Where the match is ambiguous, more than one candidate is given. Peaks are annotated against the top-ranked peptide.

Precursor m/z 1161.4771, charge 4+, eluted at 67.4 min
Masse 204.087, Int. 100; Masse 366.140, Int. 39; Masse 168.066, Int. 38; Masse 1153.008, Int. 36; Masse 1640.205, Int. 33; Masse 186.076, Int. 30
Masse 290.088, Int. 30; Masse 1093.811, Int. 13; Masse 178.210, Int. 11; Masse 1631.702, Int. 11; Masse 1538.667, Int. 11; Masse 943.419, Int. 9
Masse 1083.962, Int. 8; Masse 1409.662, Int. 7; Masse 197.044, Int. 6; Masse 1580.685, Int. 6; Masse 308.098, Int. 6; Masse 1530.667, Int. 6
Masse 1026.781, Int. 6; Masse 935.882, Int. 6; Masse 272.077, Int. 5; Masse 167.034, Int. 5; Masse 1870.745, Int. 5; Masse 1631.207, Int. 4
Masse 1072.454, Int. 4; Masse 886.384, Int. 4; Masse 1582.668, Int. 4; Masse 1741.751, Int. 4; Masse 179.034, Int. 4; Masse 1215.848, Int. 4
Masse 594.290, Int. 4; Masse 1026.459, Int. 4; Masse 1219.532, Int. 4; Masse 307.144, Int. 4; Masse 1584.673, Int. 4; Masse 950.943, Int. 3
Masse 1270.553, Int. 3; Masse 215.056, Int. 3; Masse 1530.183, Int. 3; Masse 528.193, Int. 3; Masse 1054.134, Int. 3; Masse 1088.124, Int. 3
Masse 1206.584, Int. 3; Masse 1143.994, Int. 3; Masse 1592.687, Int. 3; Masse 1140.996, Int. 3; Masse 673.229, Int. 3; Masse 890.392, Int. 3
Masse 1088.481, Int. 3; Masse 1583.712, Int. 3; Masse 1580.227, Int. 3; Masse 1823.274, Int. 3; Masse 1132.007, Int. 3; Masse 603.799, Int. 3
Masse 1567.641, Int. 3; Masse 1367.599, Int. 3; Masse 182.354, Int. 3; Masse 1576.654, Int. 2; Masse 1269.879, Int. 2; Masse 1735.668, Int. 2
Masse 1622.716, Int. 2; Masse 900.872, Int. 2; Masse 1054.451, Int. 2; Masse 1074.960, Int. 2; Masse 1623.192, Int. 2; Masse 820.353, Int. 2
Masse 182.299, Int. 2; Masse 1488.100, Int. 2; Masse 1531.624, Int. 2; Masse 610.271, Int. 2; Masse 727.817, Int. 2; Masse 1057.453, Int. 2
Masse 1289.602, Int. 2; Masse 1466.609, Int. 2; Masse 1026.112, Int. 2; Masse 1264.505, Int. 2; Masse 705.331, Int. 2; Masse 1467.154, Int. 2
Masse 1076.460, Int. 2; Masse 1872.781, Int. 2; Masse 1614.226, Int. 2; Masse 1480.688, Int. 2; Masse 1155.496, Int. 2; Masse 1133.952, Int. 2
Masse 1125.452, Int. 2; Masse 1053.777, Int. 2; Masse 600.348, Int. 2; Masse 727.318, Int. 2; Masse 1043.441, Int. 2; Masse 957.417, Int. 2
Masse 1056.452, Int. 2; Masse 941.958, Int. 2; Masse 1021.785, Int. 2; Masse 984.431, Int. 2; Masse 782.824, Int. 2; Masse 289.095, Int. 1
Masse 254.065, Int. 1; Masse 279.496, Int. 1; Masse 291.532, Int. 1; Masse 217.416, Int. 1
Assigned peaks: -
First choice: unidentified

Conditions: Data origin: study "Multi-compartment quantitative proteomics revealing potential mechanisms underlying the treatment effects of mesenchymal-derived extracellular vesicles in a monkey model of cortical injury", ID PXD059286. Organism: Macaca mulatta. Aged female rhesus monkeys received a cortical injury to the hand area of primary motor cortex and were given intravenous vehicle (PBS) or mesenchymal stromal cell-derived extracellular vesicles; brain tissue, CSF and plasma proteomes were profiled over time. These runs are depleted plasma collected 14 days after injury, before the second infusion, from six monkeys. Recorded for this sample: material: depleted plasma; health: cortical injury of primary motor cortex; time: 14 days after injury (before second infusion). Digestion protease: trypsin. Instrument used: Orbitrap Fusion Lumos. Fragmentation used: HCD.